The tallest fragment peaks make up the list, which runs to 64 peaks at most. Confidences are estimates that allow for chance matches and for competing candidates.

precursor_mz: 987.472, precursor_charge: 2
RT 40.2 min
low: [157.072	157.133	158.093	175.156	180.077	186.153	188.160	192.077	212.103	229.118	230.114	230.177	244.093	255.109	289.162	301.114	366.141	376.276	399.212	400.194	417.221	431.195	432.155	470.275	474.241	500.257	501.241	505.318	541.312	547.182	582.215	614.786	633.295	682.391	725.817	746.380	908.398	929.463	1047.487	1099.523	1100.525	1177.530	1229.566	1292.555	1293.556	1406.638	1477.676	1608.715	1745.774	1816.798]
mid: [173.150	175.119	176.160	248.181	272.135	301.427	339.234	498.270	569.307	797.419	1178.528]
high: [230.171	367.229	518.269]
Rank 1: [TMT6plex]-HMALDMGNEIDTQNR
Match probability: 99%
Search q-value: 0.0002
Source protein: Synaptosomal-associated protein 25 (Snap25, P60879)
Species: Mus musculus
Precursor neutral mass: 1972.929 Da
Ions assigned: whole tag (230.171), y4 (518.269), b1 (367.229), a1 (339.234), b2 (498.270), y1 (175.119), b3 (569.307), b5 (797.419), y2-NH3 (272.135), y10 (1177.530), y1-NH3 (158.093), y6 (746.380), internal TQ (230.114), a2 (470.275), b4 (682.391), internal GNE (301.114), y4-NH3 (501.241), y5 (633.295), y2 (289.162), y3 (417.221), y3-NH3 (400.194), y4-H2O (500.257), y11 M+1 (1293.556), internal TQ-H2O (212.103), a3 (541.312), y3-H2O (399.212), internal MGNE (432.155), internal LD (229.118), y11 (1292.555), internal MALD (431.195), internal NE (244.093), b8 (1099.523), b9²⁺ (614.786)

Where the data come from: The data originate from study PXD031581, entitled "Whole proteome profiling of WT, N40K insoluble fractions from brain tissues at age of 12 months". In terms of species, the sample is from Mus musculus. The sample: run type: fraction series; material: hippocampus; time: 12 months of age; extract: RIPA-insoluble fraction (8 M urea, 2% SDS); tmt mix: wild type and N40K transgenic; fraction: 36. Digested with trypsin. Note that the data were acquired on Q Exactive HF with HCD fragmentation.